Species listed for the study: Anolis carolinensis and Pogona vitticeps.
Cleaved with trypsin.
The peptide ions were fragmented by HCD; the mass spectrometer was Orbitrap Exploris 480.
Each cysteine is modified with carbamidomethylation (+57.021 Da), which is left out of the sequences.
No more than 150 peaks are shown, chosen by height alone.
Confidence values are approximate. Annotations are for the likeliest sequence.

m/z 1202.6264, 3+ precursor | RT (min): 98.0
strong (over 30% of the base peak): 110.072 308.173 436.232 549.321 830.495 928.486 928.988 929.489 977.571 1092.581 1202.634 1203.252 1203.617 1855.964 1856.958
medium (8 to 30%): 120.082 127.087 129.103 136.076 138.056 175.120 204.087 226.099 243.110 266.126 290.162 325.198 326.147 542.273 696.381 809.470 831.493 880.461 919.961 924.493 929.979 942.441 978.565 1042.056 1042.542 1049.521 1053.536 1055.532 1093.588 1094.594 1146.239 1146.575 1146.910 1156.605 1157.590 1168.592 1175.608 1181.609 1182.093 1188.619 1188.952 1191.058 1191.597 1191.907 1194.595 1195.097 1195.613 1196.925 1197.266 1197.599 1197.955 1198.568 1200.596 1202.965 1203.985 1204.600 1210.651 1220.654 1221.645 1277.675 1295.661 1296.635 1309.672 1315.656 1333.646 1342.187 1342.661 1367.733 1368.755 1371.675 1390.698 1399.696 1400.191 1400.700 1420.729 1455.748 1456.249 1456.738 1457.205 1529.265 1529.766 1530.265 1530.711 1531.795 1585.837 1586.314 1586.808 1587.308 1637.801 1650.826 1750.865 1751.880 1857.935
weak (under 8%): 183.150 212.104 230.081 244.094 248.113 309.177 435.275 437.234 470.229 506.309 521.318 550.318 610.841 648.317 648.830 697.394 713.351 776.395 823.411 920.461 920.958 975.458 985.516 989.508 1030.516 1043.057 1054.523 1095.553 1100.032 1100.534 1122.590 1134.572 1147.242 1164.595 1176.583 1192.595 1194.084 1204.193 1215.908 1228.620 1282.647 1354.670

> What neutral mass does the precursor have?
That works out to 3604.857 Da: (m/z − 1.00728) × 3.

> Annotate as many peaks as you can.
y1 +R 175.120; y3 +FL 435.275; y4 +A 506.309; y7 +PNL 830.495; y8 +F 977.571; y9 +D 1092.581; y10 +K 1220.654; y10++ 610.841; y11 +F 1367.733; y15 1855.964; y15++ 928.486; y17++ +NI 1042.056; y24++ 1455.748; y25++ +F 1529.265; y26++ +L 1585.837; b3 +AVH 308.173; b4 +Q 436.232; b5 +L 549.321; b6 +F 696.381; b7 +L 809.470; b8 +D 924.493; b9 +E 1053.536; b11 +NQ 1295.661; b11++ 648.317; b14 +IDN 1637.801; b15 +I 1750.865; b27++ 1586.314; y15-NH3++ 919.961; b3-H2O 290.162; b12-H2O 1390.698; b28-H2O++ 1650.826; a5 521.318; prec-NH3+++ 1196.925; int PN 212.104; int NQ 243.110; int EN 244.094; int HQ 266.126; int PNN 326.147; immonium H 110.072; immonium F 120.082; immonium Y 136.076; b3 isotope 309.177; b4 isotope 437.234; y7 isotope 831.493; y15-NH3++ isotope 920.461; y15-NH3++ 2nd isotope 920.958; y15++ isotope 928.988; y15++ 2nd isotope 929.489; y9 isotope 1093.588; y9 2nd isotope 1094.594; prec-NH3+++ isotope 1197.266; prec-NH3+++ 2nd isotope 1197.599; y24++ isotope 1456.249; y25++ isotope 1529.766; y25++ 2nd isotope 1530.265; b27++ isotope 1586.808; b27++ 2nd isotope 1587.308; b15 isotope 1751.880; y15 isotope 1856.958

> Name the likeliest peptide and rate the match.
AVHQLFLDENQIDNIPNNYFKDFPNLAFLR (very likely)

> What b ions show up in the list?
b3, b4, b5, b6, b7, b8, b9, b11, b14, b15 and b27.

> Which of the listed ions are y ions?
y1, y3, y4, y7, y8, y9, y10, y11, y15, y17, y24, y25 and y26.